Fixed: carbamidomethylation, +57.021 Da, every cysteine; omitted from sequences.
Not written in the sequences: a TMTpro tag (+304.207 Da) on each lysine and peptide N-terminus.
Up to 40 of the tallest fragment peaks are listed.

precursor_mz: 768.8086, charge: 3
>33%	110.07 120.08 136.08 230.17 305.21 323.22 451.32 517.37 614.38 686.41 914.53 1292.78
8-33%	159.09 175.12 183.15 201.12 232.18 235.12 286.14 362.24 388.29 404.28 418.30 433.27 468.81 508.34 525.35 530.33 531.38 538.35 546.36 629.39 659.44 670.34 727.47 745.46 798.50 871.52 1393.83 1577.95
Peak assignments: 136.08 (imm Y); 305.21 (tag ion); 451.32 (y1); 468.81 (b3(2+)); 525.35 (b4(2+)); 614.38 (y2); 727.47 (y3); 798.50 (y4); 1292.78 (b6); 1393.83 (b7); 1577.95 (b9)
Best hit: KQALQDTLALYK
Certainty: very high, 98%
Runners-up: none close
Modifications: only the fixed ones | Elemental formula: C87[13C]21H181N19[15N]6O28 | Precursor error: +0.2 ppm | Share of listed intensity explained: 36% | Protein's organism: Mus musculus | Neutral mass: 2303.404 Da | Stretches of unproven order: K1-A3, Q5-D6

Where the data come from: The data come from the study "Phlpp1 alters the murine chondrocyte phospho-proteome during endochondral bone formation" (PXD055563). The material is from Mus musculus. The sample: material: chondrocytes; extract: total protein (unenriched); fraction: 08. Peptides were produced with trypsin as the protease. Acquisition was done on Orbitrap Fusion Lumos.